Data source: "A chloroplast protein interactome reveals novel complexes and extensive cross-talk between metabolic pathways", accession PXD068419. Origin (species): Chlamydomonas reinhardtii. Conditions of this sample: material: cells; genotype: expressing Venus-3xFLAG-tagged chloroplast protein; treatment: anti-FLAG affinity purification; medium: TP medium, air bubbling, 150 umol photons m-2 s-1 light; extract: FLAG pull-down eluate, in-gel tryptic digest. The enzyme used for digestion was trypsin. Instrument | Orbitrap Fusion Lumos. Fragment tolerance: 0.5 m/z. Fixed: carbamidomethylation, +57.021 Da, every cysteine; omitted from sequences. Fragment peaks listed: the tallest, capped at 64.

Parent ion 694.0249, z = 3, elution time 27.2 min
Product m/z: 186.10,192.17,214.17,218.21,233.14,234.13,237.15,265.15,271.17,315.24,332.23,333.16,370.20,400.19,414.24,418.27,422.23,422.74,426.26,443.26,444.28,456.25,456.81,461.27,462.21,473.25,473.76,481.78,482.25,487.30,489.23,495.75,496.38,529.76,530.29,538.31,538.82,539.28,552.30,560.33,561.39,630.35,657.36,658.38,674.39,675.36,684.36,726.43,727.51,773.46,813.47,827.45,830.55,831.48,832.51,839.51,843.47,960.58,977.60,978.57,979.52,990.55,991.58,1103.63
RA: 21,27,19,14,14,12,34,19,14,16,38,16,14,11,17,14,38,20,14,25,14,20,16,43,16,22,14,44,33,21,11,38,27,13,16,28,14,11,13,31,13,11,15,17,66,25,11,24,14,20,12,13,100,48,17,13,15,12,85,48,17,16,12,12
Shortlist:
1. YTKQHANFLFGVNVENAK (secure, 99%)
Elemental formula: C95H142N26O27; Mass error: -0.4 ppm; Cleavages seen: 12 of 17; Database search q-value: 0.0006; Source protein: Small ribosomal subunit protein uS3c (rps3, Q08365); Location: 518-535; Protein's organism: Chlamydomonas reinhardtii; Precursor neutral mass: 2079.053 Da; Order not fixed by the main ion series: Y1-T2, K3-H5, A6-N7, A17-K18
Labelled peaks:
y2: 218.21
a2: 237.15
b2: 265.15
y3-NH3: 315.24
y3: 332.23
b7 2+: 422.23
y4-H2O: 443.26
y4: 461.27
y4 isotope: 462.21
y9 2+: 489.23
b8 2+: 495.75
b9 2+: 552.30
y5: 560.33
y5 isotope: 561.39
a5: 630.35
y6-NH3: 657.36
b5: 658.38
y6: 674.39
y6 isotope: 675.36
y7: 773.46
y8-NH3: 813.47
y8: 830.55
y8 isotope: 831.48
b7: 843.47
y9: 977.60
y9 isotope: 978.57
b8: 990.55
b8 isotope: 991.58
b9: 1103.63